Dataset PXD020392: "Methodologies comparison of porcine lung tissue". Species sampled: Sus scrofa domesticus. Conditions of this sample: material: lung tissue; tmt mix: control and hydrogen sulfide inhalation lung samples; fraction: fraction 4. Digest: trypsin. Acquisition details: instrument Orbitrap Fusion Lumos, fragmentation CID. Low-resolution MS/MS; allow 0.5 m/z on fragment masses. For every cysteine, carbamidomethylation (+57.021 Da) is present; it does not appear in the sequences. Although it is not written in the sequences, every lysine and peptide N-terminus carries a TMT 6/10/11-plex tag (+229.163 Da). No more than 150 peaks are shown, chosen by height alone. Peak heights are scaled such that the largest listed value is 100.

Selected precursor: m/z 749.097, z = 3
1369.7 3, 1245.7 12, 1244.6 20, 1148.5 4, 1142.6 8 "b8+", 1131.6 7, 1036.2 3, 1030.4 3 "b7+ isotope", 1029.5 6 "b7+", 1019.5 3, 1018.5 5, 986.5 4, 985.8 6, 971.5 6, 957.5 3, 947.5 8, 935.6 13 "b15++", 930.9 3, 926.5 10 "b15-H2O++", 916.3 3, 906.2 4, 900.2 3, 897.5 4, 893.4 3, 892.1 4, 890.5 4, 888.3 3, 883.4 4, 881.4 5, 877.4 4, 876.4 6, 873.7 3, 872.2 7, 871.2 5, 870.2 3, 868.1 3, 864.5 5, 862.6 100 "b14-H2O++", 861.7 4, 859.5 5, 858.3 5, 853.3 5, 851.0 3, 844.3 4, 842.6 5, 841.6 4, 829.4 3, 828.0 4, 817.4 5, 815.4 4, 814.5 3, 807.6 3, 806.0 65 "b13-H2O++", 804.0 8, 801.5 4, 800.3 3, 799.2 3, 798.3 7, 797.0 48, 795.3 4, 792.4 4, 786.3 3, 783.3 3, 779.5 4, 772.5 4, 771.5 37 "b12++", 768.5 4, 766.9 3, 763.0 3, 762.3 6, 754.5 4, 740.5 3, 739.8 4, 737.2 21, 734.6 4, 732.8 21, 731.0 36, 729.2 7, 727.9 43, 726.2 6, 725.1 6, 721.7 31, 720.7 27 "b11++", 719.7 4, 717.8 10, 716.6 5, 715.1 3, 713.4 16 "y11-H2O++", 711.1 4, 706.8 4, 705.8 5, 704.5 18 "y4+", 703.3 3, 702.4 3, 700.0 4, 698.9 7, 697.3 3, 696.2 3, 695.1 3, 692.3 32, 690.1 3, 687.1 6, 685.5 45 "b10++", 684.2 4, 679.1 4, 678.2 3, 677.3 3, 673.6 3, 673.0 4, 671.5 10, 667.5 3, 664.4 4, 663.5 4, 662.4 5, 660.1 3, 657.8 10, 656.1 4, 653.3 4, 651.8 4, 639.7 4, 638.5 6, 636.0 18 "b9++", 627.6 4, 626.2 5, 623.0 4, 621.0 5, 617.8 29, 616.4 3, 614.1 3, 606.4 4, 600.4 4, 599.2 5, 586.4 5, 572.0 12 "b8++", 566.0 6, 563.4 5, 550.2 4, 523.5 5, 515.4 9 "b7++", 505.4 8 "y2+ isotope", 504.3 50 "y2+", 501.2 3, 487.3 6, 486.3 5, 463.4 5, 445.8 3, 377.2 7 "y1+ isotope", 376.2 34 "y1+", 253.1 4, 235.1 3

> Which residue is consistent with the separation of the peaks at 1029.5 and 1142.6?
The gap amounts to 113.1; the matching residue is leucine or isoleucine (L/I) at residue mass 113.1.

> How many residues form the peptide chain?
Residues: 16.

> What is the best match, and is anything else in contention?
- SQDLENIIQVATSLQK: very high, 99%

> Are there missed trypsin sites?
Missed cleavages: none.

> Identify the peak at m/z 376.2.
The peak at m/z 376.2 is assigned to y1+, which represents the last residue (K), charge 1+.

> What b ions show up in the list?
b7, b8, b9, b10, b11, b12 and b15.

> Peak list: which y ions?
y1, y2 and y4.